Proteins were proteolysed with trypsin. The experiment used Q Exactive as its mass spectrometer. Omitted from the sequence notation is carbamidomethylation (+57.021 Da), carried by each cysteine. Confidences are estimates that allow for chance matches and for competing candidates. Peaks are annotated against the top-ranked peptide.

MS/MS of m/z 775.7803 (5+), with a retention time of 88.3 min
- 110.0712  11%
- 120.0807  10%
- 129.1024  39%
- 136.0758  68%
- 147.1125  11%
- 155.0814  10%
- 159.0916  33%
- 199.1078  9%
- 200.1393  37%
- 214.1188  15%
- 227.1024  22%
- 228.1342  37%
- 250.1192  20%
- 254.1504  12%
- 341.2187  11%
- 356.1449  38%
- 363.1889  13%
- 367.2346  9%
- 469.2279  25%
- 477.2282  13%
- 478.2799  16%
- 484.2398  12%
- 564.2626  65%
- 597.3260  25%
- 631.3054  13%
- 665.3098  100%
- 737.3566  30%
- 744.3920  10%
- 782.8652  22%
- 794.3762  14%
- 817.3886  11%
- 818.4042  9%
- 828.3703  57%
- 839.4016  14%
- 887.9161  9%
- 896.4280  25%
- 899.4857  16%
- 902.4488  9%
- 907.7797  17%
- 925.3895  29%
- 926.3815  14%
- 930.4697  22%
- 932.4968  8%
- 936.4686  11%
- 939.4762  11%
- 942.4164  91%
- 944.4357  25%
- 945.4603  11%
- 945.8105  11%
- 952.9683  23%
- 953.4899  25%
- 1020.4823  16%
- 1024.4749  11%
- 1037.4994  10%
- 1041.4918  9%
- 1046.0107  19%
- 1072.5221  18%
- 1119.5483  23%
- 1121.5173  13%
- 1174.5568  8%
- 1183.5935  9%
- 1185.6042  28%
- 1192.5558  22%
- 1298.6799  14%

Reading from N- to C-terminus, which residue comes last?
That is lysine (K).

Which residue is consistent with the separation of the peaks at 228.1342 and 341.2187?
The spacing of 113.0845 matches leucine or isoleucine (L/I), whose residue mass is 113.0841.

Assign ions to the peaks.
110.0712 imm(H), 120.0807 imm(F), 129.1024 y1-18, 136.0758 imm(Y), 147.1125 y1, 155.0814 GP internal, 159.0916 imm(W), 199.1078 PE-28 internal, 200.1393 a2, 214.1188 VN internal, 227.1024 PE internal, 228.1342 b2, 341.2187 b3, 356.1449 PEE internal, 363.1889 y3, 469.2279 PEEL internal, 477.2282 y4, 478.2799 b4, 484.2398 KPEE internal, 564.2626 y5, 665.3098 y6, 737.3566 b7, 782.8652 b15^2, 794.3762 b8, 828.3703 y7, 839.4016 b16^2, 887.9161 b17-17^2, 896.4280 b17^2, 907.7797 b24^3, 925.3895 y8-17, 942.4164 y8, 945.4603 b25^3, 952.9683 b18^2, 1020.4823 b10, 1037.4994 b19-17^2, 1041.4918 y9, 1046.0107 b19^2, 1119.5483 b20^2, 1121.5173 b11, 1174.5568 b12-18, 1183.5935 b21^2, 1192.5558 b12

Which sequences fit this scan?
NIIHGSDGPETAKDEINLWFKPEELVNYTSNSEK [0.99]

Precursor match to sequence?
The m/z calculates to 775.7812, so the error is -1.2 ppm.

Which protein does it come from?
Nucleoside diphosphate kinase (A0A3Q7HWS9), residues 189 to 222.

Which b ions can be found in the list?
b2, b3, b4, b7, b8, b10, b11, b12, b15, b16, b17, b18, b19, b20, b21, b24 and b25.